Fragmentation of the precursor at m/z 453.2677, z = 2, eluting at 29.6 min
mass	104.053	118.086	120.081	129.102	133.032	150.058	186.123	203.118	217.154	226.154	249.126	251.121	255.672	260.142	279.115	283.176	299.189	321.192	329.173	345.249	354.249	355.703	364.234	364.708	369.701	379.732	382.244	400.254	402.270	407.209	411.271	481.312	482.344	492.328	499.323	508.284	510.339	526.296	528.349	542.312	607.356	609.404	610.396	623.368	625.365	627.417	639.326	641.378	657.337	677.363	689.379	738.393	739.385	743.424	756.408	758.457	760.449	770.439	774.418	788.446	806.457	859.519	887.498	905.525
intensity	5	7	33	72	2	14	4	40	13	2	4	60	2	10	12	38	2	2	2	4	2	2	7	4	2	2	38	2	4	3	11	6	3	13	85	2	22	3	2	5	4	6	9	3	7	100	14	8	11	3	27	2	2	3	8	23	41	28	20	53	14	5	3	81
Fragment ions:
  118.086 y(1)
  217.154 y(2)
  345.249 y(3)
  402.270 y(4)
  499.323 y(5)
  627.417 y(6)
  758.457 y(7)
  379.732 y(7)++
  279.115 b(2)
  407.209 b(3)
  689.379 b(6)
  788.446 b(7)
  610.396 y(6)-NH3
  770.439 b(7)-H2O
  251.121 a(2)
  760.449 a(7)
  905.525 prec
  186.123 int GK
  226.154 int KP
  260.142 int MK
  283.176 int KPG
  382.244 int PGKV
  411.271 int KPGK
  104.053 M immonium
  120.081 F immonium
Matches:
1. FMKPGKVV (99%)
Mods: none
Elemental formula: C43H72N10O9S
Theoretical neutral mass: 904.5204 Da
Mass error: +0.4 ppm
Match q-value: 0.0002
Source protein: Large ribosomal subunit protein eL27 (RPL27, P61353)
Position in protein: 4-11
Organism: Homo sapiens
Observed mass: 904.521 Da
Looks chimeric with: MPKQATVM, charge 2, m/z 453.23; its peaks: y(1) 150.058, y(2) 249.126, b(6) 657.337, y(6) 677.363, b(7) 756.408, y(7) 774.418

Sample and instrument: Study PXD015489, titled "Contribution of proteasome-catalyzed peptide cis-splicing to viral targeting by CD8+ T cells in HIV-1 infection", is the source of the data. The biological material was derived from Homo sapiens. Conditions of this sample: strain: C8166; material: T cell line cells; treatment: HIV-1 IIIB infection; extract: HLA class I-bound peptides (W6/32 immunoprecipitation). No protease was added before measurement. Acquired on Orbitrap Fusion Lumos.